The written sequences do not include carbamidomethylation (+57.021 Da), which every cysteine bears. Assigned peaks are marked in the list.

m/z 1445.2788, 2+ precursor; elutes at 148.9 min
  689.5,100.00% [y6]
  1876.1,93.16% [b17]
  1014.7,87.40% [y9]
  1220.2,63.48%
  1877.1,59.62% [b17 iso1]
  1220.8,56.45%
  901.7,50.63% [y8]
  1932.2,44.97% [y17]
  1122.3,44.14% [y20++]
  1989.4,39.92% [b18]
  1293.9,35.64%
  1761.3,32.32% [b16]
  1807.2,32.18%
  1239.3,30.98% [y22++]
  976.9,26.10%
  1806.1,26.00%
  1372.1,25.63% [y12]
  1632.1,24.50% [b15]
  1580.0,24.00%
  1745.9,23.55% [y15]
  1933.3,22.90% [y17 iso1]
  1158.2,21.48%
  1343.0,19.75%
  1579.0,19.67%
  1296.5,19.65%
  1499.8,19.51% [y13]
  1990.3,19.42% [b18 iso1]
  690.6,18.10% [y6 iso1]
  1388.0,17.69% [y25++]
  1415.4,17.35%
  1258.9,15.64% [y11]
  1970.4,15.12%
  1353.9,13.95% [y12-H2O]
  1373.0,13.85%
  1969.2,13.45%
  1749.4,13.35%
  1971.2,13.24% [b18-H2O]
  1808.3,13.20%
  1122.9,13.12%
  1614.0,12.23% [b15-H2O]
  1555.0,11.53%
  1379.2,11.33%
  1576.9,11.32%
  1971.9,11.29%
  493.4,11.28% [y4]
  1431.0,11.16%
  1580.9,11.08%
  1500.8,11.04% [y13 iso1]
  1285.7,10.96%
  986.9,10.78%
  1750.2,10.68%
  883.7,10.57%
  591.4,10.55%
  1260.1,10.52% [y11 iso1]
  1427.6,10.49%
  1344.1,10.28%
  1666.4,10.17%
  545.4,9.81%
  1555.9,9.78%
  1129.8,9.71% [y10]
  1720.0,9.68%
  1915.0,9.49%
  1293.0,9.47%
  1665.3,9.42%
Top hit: DIAIYAPLTGEFVKIEDIPDPVFAQK 90%
Monoisotopic mass: 2888.5212 Da
Precursor mass error: +7.6 ppm
Backbone bonds with an ion: 13 of 25
Observed mass: 2888.543 Da

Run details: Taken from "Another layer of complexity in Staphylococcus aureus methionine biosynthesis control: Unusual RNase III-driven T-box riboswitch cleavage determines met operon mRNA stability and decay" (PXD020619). organism=Staphylococcus aureus subsp. aureus str. Newman. The sample: strain: Newman; material: cells; medium: chemically defined medium without methionine; treatment: methionine addition after methionine deprivation; dose: 10 mM methionine; time: 60 min after methionine addition; method: Orbitrap Elite, label-free. The peptides come from proteins digested with trypsin. Ion dissociation was performed by CID. Fragment masses are of low resolution, good to about 0.5 m/z.